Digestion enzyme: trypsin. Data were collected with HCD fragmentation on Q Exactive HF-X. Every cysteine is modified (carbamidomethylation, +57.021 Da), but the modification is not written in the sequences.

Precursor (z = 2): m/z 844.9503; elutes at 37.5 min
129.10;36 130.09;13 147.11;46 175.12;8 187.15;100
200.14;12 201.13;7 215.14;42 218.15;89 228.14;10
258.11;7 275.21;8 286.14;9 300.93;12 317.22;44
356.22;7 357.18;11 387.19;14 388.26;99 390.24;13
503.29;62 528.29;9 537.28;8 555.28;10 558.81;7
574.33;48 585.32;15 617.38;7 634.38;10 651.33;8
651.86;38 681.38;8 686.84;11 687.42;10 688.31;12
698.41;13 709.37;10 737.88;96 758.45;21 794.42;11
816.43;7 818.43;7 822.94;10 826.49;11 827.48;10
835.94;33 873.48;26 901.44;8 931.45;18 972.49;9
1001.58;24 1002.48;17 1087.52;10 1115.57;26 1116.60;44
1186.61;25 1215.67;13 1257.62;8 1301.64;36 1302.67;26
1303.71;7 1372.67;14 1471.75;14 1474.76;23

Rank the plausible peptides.
  TIGDSVDKDAIAN[+0.9840]AVAK: very strong, 99%

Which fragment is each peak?
147.11 y1, 218.15 y2, 317.22 y3, 388.26 y4, 503.29 y5, 574.33 y6, 687.42 y7, 758.45 y8, 873.48 y9, 1001.58 y10, 1116.60 y11, 558.81 y11 2+, 1215.67 y12, 651.86 y13 2+, 709.37 y14 2+, 1474.76 y15, 737.88 y15 2+, 794.42 y16 2+, 215.14 b2, 387.19 b4, 816.43 b8, 931.45 b9, 1002.48 b10, 1115.57 b11, 1186.61 b12, 1301.64 b13, 651.33 b13 2+, 1372.67 b14, 686.84 b14 2+, 1471.75 b15, 129.10 y1-H2O, 130.09 y1-NH3, 200.14 y2-H2O, 201.13 y2-NH3, 555.28 b6-H2O, 187.15 a2, 835.94 p-H2O 2+, 258.11 internal-AN[+0.9840]A, 286.14 internal-IGD, 357.18 internal-AN[+0.9840]AV

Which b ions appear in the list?
b2, b4, b8, b9, b10, b11, b12, b13, b14 and b15.

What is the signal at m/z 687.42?
The ion at m/z 687.42 is y7, corresponding to the last 7 residues (IANAVAK), charge 1+.